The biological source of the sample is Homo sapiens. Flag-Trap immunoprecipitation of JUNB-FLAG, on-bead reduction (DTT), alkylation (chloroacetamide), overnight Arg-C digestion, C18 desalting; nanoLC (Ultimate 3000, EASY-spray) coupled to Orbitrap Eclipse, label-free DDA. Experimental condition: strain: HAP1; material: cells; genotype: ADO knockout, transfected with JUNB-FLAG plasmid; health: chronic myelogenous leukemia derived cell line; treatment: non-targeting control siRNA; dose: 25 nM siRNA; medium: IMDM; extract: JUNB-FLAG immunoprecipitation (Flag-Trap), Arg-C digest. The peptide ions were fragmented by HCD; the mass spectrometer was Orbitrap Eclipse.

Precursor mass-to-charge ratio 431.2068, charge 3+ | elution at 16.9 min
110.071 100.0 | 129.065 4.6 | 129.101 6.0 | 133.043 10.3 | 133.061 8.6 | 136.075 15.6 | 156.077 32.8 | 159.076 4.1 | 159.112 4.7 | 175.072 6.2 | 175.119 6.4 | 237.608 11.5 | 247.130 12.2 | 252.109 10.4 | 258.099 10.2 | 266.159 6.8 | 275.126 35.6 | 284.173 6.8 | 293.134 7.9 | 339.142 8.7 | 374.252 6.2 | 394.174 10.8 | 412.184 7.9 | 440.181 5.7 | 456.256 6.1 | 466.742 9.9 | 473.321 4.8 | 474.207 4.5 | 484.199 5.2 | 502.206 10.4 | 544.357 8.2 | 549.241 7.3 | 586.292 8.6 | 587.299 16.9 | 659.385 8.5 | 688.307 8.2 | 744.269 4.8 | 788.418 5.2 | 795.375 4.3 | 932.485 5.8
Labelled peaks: b(2) = 129.065, imm. C(cam) = 133.043, y(1) = 175.119, y(3) = 374.252, y(9)++ = 466.742, y(4) = 473.321, y(5) = 544.357, y(6) = 659.385, y(7) = 788.418, y(9) = 932.485
Putative peptide: GAC[+57.0215]AGSEDAVKAR
Match confidence: 0.90
PTMs: carbamidomethylation on C3 | Calculated monoisotopic mass: 1290.5986 Da | Precursor error: -0.1 ppm | Backbone bonds with an ion: 8 of 12 | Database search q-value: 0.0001 | From protein: Spectrin alpha chain, non-erythrocytic 1 (SPTAN1, Q13813) | Taxon: Homo sapiens | Precursor neutral mass: 1290.599 Da | Order not fixed by the main ion series: G1-A2, C3-A4, G5-S6, K11-A12